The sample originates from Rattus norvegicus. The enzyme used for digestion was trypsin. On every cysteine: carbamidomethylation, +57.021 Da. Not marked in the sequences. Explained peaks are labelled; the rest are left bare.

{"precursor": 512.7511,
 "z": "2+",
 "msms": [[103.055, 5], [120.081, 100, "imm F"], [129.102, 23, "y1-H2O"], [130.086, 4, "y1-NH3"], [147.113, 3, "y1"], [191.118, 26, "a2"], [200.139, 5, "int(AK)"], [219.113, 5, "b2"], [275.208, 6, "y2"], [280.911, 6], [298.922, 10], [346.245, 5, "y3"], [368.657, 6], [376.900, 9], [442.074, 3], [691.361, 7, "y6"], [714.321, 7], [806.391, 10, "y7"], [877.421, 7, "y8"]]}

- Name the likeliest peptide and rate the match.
  FADSEEAKK [0.99]

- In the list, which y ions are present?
  y1, y2, y3, y6, y7 and y8.

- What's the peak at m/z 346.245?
  Peak m/z 346.245 -> y3: the last 3 residues (AKK), charge 1+.